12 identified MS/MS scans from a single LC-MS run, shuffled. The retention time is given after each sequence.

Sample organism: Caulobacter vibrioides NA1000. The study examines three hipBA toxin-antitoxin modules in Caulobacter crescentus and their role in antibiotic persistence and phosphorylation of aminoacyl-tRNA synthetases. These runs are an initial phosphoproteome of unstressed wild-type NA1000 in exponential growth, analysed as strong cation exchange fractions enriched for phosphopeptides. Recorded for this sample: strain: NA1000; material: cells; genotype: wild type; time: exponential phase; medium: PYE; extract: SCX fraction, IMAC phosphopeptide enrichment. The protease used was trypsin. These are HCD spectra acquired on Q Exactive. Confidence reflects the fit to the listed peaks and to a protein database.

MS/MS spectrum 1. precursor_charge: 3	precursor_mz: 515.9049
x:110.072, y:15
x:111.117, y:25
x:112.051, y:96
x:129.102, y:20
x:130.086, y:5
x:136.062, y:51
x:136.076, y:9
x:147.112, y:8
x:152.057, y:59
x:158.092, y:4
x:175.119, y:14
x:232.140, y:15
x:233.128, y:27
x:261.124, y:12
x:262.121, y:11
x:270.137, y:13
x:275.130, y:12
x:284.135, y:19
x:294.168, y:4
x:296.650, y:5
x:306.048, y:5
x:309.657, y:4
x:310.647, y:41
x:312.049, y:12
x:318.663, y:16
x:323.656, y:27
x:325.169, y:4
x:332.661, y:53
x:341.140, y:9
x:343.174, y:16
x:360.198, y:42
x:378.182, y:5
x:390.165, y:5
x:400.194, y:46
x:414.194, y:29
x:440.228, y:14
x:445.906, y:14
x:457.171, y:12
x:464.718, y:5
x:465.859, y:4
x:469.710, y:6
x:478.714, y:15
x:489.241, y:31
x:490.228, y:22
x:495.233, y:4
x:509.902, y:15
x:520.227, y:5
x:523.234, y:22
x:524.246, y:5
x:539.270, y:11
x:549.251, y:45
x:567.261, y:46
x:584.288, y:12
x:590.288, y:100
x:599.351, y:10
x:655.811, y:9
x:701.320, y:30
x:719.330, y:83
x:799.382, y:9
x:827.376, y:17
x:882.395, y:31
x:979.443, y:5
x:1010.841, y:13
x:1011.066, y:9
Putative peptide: HRDGTPYETEQGR 0.99
Ion assignments:
110.07	immonium H
136.08	immonium Y
158.09	y1-NH3
175.12	y1
232.14	y2
233.13	internal-PY-CO
261.12	internal-PY
275.13	b5-H2O++
284.14	b5++
294.17	b2
323.66	b6-H2O++
332.66	b6++
343.17	y3-NH3
360.20	y3
390.17	internal-PYE
414.19	b7++
469.71	b8-H2O++
478.71	b8++
489.24	y4
490.23	y8++
509.90	p-H2O+++
539.27	a5
549.25	b5-H2O
567.26	b5
590.29	y5
701.32	y6-H2O
719.33	y6
799.38	a7
827.38	b7
882.40	y7
979.44	y8
RT (min): 10.0

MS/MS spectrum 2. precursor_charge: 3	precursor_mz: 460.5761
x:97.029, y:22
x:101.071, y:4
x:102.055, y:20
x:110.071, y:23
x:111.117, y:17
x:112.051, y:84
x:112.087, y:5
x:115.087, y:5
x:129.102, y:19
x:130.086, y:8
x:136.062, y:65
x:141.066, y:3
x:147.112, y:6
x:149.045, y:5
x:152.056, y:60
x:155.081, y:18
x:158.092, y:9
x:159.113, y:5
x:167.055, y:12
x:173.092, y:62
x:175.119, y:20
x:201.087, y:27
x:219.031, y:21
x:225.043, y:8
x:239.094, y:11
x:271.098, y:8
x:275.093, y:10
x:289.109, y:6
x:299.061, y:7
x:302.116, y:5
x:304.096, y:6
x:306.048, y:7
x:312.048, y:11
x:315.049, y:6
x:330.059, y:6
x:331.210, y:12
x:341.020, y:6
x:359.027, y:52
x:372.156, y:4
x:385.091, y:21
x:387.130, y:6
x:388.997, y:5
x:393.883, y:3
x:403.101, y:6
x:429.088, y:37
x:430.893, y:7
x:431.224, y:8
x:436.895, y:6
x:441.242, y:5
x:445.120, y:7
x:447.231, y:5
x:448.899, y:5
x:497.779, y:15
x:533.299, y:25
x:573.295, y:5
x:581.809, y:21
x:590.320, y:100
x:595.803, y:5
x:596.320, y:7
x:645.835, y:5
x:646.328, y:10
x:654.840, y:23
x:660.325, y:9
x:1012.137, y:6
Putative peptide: AENALREHQGVR 0.99
Ion assignments:
101.07	immonium Q
102.06	immonium E
110.07	immonium H
112.09	immonium R-NH3
158.09	y1-NH3
173.09	a2
175.12	y1
201.09	b2
331.21	y3
393.88	y10+++
436.90	y11+++
441.24	y7++
497.78	y8++
533.30	y9++
581.81	y10-NH3++
590.32	y10++
596.32	y5
645.84	y11-H2O++
646.33	y11-NH3++
654.84	y11++
RT (min): 10.3

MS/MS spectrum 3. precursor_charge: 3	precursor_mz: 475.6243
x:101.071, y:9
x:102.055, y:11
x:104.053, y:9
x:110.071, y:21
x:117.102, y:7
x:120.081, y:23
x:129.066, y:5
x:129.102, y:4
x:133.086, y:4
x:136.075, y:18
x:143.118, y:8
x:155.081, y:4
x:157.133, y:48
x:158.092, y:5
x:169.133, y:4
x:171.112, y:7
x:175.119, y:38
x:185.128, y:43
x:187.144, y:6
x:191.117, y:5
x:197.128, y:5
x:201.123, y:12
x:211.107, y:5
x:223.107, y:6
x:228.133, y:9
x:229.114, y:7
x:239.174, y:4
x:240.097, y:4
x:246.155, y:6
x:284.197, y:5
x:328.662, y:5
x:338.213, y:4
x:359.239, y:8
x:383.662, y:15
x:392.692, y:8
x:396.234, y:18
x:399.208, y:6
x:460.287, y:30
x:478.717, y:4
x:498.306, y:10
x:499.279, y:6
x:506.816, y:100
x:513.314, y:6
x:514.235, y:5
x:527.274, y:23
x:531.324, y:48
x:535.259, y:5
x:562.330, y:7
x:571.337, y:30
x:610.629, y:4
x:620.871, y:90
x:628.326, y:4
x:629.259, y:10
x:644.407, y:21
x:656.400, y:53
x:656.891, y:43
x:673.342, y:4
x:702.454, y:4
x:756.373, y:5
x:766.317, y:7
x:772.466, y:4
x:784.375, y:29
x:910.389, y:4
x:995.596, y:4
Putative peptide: LAVEPGRITLTVR 0.99
Ion assignments:
102.06	immonium E
143.12	internal-AV-CO
155.08	internal-PG
157.13	a2
158.09	y1-NH3
171.11	internal-AV
175.12	y1
185.13	b2
201.12	internal-TV
284.20	b3
498.31	y9-NH3++
506.82	y9++
562.33	y10-H2O++
571.34	y10++
620.87	y11++
702.45	y6
995.60	y9-NH3
Further peaks fit a co-eluting peptide: RPAAMEQLATLAR (3+), giving y2 246.16, y3 359.24, b4 396.23, y4 460.29, b5 527.27, y5 531.32, y6 644.41, y7 772.47, b7 784.38
RT (min): 22.5

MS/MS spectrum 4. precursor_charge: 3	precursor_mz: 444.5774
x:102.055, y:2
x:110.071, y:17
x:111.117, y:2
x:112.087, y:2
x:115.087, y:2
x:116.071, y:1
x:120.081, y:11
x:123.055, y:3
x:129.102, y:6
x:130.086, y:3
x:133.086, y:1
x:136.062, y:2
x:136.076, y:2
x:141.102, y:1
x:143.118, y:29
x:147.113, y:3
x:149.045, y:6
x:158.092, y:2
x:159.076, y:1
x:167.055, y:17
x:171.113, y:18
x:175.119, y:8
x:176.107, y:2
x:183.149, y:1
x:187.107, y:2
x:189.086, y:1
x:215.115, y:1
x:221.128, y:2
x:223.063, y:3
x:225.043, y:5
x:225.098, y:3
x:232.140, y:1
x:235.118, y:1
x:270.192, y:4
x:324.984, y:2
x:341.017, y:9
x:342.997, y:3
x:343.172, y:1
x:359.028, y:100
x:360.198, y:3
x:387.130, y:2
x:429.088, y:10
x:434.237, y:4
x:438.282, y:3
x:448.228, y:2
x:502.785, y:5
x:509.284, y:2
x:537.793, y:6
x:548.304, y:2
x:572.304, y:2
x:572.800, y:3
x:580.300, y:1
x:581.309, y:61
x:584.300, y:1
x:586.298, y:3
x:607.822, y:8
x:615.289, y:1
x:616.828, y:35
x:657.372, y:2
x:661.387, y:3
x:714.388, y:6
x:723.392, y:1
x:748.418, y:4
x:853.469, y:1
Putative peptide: VASGFRGPSIQGR 0.99
Ion assignments:
112.09	immonium R-NH3
120.08	immonium F
143.12	a2
158.09	y1-NH3
159.08	internal-AS
171.11	b2
175.12	y1
215.12	y2-NH3
232.14	y2
343.17	y3-NH3
360.20	y3
448.23	internal-SGFR
509.28	y9++
537.79	y10++
572.30	y11-H2O++
572.80	y11-NH3++
581.31	y11++
607.82	y12-H2O++
616.83	y12++
657.37	y6
714.39	y7
853.47	y8-NH3
RT (min): 16.6

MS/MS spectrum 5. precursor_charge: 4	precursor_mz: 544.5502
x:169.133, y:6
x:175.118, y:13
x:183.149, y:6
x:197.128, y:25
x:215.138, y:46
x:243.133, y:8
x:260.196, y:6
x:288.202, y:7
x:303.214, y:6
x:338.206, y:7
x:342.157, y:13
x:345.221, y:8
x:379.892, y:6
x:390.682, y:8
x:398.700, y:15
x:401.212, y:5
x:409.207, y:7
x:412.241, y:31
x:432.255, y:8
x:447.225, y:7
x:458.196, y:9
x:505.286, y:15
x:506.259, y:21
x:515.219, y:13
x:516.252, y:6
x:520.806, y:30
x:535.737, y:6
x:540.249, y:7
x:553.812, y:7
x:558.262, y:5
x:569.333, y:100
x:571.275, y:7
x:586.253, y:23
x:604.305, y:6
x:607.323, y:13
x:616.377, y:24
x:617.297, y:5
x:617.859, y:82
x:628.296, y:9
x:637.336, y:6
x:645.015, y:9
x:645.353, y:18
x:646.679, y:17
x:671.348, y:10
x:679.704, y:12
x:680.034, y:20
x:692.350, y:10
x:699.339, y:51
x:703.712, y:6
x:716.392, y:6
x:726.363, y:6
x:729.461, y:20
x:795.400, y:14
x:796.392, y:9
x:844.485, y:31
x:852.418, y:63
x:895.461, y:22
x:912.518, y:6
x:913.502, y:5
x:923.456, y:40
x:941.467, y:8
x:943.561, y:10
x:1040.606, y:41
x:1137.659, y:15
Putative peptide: EILGREDGAPPPVDLALERK 0.99
Ion assignments:
169.13	internal-PV-CO
197.13	internal-PV
215.14	a2
243.13	b2
303.21	y2
338.21	b3-H2O
379.89	y10+++
409.21	internal-PPVD
412.24	y11+++
432.26	y3
458.20	internal-GRED
506.26	internal-PPPVD
520.81	y9++
569.33	b5
607.32	y17+++
616.38	y5
617.86	y11++
645.02	y18+++
645.35	y18+++ M+1
729.46	y6
795.40	b7-H2O
844.49	y7
852.42	b8-H2O
923.46	b9-H2O
941.47	b9
943.56	y8
1040.61	y9
1137.66	y10
RT (min): 22.3

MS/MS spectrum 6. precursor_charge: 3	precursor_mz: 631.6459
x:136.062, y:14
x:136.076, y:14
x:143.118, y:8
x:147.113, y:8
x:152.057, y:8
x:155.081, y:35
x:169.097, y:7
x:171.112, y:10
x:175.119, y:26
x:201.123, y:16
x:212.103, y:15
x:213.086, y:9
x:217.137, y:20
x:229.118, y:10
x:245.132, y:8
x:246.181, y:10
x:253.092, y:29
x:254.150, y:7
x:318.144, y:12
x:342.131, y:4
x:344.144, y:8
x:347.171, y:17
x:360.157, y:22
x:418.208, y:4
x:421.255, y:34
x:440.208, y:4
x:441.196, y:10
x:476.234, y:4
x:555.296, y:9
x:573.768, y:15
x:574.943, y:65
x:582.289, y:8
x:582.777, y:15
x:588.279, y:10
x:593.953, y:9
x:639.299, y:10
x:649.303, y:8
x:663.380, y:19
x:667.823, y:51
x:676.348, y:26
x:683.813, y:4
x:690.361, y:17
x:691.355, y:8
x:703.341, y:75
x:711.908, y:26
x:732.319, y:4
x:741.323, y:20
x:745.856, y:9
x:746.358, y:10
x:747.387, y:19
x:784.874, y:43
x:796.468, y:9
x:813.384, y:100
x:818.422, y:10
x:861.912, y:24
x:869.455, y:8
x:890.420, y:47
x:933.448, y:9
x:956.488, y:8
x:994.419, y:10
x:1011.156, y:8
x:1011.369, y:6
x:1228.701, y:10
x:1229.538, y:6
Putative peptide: IGPGYAGNWMRPGDFVR 0.99
Ion assignments:
136.08	immonium Y
143.12	a2
155.08	internal-GP
171.11	b2
175.12	y1
212.10	internal-GPG
318.14	internal-PGY
421.26	y3
574.94	y15+++
582.29	y9++
593.95	y16+++
667.82	y11++
690.36	y6
703.34	y12++
784.87	y13++
813.38	y14++
861.91	y15++
890.42	y16++
RT (min): 26.3

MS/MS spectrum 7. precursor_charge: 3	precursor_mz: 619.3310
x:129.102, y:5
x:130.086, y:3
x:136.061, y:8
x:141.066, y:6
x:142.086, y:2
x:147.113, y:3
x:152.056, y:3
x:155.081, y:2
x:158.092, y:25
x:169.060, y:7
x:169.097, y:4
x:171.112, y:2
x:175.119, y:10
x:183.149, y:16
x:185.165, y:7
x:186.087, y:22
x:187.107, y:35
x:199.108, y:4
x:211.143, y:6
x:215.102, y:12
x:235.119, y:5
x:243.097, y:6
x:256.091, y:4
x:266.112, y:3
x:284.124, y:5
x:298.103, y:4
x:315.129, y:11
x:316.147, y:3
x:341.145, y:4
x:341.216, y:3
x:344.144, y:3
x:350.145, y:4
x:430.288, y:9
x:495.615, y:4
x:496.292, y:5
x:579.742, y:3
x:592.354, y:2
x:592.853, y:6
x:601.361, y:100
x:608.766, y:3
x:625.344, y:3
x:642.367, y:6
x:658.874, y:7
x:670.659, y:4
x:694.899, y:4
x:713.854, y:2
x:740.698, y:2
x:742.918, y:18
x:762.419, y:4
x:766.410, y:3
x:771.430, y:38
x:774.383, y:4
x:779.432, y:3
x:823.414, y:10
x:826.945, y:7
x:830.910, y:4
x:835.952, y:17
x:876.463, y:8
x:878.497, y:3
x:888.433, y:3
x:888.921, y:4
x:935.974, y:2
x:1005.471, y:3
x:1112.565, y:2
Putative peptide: NAEGPADPIIVHPDVRR 0.99
Ion assignments:
155.08	internal-GP
158.09	a2
169.06	b2-NH3
169.10	internal-PA
175.12	y1
183.15	internal-PI-CO
186.09	b2
187.11	internal-DV-CO
211.14	internal-PI
215.10	internal-DV
235.12	internal-HP
266.11	internal-EGP-H2O
284.12	internal-EGP
298.10	b3-NH3
315.13	b3
341.15	internal-GPAD
350.15	internal-HPD
430.29	y3
496.29	y8++
592.35	y10-H2O++
592.85	y10-NH3++
601.36	y10++
625.34	y5-NH3
642.37	y5
658.87	y11++
713.85	b14++
742.92	y13++
762.42	y14-H2O++
771.43	y14++
779.43	y6
826.95	y15-H2O++
835.95	y15++
878.50	y7
RT (min): 18.1

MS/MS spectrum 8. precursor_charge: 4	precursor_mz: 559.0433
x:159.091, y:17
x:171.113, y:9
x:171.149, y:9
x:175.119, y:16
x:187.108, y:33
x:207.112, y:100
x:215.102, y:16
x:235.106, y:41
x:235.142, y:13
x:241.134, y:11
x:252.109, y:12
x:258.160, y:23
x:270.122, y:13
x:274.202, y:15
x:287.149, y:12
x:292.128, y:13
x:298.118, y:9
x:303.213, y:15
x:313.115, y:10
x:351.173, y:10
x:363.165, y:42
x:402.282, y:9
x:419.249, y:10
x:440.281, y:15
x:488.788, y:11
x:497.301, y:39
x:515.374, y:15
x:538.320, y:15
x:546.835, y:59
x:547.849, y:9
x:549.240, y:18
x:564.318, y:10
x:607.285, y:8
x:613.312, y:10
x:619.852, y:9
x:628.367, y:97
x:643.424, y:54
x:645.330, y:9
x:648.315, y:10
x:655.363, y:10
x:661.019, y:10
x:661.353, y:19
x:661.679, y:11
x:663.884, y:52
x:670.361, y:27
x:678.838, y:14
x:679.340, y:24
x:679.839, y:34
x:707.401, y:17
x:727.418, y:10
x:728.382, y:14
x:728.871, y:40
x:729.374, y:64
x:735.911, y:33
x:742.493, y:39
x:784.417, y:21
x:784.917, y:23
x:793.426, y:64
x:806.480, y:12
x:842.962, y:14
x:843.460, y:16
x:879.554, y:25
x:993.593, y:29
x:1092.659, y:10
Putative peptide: AYQWVDGSAYVNHVQLVRK 0.99
Ion assignments:
159.09	immonium W
187.11	internal-VD-CO
207.11	a2
215.10	internal-VD
235.11	b2
252.11	internal-NH
292.13	internal-YQ
303.21	y2
363.17	b3
402.28	y3
419.25	y10+++
440.28	y7++
488.79	y8-NH3++
497.30	y8++
538.32	y9-NH3++
546.84	y9++
549.24	b4
619.85	y10-NH3++
628.37	y10++
643.42	y5
648.32	b5
663.88	y11++
707.40	y12++
735.91	y13++
742.49	y6
784.42	y14-H2O++
784.92	y14-NH3++
793.43	y14++
842.96	y15++
843.46	y15++ M+1
879.55	y7
993.59	y8
1092.66	y9
RT (min): 23.1

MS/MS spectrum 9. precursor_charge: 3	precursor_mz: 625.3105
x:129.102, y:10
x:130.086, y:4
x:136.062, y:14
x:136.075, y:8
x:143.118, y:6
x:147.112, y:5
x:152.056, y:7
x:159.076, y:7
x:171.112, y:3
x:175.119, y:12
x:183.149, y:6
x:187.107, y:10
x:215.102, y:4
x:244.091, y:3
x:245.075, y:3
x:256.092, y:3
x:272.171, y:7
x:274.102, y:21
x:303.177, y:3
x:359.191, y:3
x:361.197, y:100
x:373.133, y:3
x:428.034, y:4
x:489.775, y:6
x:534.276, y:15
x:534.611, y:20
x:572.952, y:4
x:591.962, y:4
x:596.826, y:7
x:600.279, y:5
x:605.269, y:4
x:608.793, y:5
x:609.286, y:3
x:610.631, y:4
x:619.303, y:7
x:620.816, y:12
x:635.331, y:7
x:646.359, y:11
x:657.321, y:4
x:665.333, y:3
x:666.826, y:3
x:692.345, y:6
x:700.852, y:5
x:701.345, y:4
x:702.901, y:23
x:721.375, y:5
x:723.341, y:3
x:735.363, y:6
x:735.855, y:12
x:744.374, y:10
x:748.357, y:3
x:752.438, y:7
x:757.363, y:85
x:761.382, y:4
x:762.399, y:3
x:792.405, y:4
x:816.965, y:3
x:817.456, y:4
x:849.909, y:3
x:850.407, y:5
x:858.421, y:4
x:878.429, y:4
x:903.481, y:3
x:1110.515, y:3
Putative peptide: TGDLSALPSRRDEDWR 0.99
Ion assignments:
159.08	b2
175.12	y1
245.08	internal-DE
256.09	b3-H2O
274.10	b3
361.20	y2
534.28	y13+++
534.61	y13+++ M+1
600.28	y9-NH3++
605.27	y4
608.79	y9++
619.30	p-H2O+++
635.33	b12++
665.33	y10++
692.35	y11-NH3++
700.85	y11++
735.36	y12-H2O++
735.86	y12-NH3++
744.37	y12++
748.36	b14-H2O++
757.36	b14++
792.41	y13-NH3++
849.91	y14-NH3++
850.41	b15++
858.42	y14++
878.43	y15-NH3++
RT (min): 18.8

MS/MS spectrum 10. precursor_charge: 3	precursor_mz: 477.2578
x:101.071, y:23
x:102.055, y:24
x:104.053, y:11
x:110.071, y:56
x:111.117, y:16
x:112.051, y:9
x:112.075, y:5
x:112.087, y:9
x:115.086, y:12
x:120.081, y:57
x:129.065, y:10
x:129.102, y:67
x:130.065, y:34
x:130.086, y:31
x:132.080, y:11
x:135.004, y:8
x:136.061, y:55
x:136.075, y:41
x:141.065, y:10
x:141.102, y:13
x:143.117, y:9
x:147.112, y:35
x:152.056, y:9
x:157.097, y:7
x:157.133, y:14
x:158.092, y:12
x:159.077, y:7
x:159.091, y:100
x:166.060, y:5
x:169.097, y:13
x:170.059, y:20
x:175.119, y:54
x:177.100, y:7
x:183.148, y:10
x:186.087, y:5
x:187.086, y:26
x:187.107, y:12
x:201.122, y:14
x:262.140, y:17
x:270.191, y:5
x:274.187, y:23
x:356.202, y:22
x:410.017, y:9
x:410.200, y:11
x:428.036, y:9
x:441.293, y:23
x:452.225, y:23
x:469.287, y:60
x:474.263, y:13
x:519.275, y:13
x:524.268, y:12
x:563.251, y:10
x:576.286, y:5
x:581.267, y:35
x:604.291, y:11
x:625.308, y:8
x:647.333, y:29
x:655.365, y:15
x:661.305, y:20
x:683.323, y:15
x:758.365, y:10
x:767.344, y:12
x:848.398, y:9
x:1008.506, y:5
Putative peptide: RGAAIWQGAGSIDK 0.99
Ion assignments:
101.07	immonium Q
112.09	immonium R-NH3
129.10	y1-H2O
130.09	y1-NH3
147.11	y1
159.09	immonium W
186.09	internal-GAG
262.14	y2
356.20	b4
441.29	a5
469.29	b5
519.28	y5
647.33	y7
655.37	b6
758.37	y8-NH3
Further peaks fit a co-eluting peptide: GFRNEGWENYR (3+), giving y1 175.12, y3 452.23, y4 581.27, b6 661.31, y5 767.34
RT (min): 19.7

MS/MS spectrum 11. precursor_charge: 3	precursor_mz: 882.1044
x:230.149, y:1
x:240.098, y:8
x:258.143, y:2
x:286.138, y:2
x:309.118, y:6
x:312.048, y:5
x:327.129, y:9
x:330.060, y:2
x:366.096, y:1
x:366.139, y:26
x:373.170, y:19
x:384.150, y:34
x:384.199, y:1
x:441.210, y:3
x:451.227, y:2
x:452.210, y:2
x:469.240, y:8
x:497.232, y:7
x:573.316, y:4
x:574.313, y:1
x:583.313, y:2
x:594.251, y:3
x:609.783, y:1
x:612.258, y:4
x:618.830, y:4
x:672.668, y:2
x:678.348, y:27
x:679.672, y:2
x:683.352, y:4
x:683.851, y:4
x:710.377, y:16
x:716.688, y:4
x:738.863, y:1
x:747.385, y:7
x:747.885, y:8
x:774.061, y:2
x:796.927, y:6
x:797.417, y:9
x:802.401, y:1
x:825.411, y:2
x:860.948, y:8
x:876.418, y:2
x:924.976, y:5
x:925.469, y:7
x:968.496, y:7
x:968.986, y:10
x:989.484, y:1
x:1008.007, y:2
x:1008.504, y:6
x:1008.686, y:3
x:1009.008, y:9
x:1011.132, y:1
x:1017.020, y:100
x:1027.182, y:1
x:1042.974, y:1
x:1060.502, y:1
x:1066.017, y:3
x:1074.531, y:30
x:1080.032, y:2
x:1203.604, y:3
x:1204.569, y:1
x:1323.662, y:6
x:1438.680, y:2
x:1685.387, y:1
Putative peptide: (-17.03)-QQSGLDPSQQVQEAALRDHPMVAR 0.99
Ion assignments:
240.10	b2
258.14	internal-SGL
286.14	internal-GLD
309.12	b3-H2O
327.13	b3
366.14	b4-H2O
373.17	internal-SGLD
384.15	b4
441.21	internal-PSQQ
469.24	a5
497.23	b5
573.32	y5
574.31	y10-H2O++
583.31	y10++
594.25	b6-H2O
612.26	b6
618.83	y11++
683.35	y12++
683.85	y12++ M+1
710.38	y6
738.86	y13-NH3++
747.39	y13++
747.89	y13++ M+1
796.93	y14++
802.40	y22+++
825.41	y7
860.95	y15++
876.42	p-NH3+++
924.98	y16++
925.47	y16++ M+1
968.50	y17++
1008.01	y18-H2O++
1008.50	y18-NH3++
1009.01	y18-NH3++ M+1
1017.02	y18++
1066.02	y19-NH3++
1074.53	y19++
RT (min): 22.6

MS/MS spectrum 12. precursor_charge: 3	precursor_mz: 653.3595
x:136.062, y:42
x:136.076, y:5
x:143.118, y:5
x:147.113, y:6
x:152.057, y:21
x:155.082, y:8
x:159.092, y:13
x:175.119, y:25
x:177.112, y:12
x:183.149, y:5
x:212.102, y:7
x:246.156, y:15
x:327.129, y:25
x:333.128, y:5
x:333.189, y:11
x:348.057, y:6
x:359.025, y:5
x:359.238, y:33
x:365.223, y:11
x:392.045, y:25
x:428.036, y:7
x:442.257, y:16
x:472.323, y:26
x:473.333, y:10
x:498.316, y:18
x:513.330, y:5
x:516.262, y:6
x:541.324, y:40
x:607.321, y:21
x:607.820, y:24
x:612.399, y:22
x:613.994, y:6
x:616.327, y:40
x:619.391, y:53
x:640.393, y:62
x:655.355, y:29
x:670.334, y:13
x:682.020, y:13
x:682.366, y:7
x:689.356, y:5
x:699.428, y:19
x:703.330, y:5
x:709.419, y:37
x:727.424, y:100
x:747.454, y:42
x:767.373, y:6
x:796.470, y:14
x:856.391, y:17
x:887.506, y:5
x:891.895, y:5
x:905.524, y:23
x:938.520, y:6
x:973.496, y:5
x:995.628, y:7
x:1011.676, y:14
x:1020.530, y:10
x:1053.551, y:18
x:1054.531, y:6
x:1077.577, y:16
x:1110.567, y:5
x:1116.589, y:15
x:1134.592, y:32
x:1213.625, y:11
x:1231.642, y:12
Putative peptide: RWVVVSPGGDGTQFLLAR 0.99
Ion assignments:
155.08	internal-PG
159.09	immonium W
175.12	y1
212.10	internal-PGG
246.16	y2
327.13	internal-PGGD
359.24	y3
442.26	b3
472.32	y4
513.33	a4
541.32	b4
607.32	y12-H2O++
607.82	y12-NH3++
612.40	a5
616.33	y12++
619.39	y5
640.39	b5
670.33	b13++
699.43	a6
709.42	b6-H2O
727.42	b6
747.45	y6
887.51	y8-H2O
905.52	y8
938.52	b9
1053.55	b10
1077.58	y10
1110.57	b11
1116.59	y11-H2O
1134.59	y11
1213.63	y12-H2O
1231.64	y12
RT (min): 27.5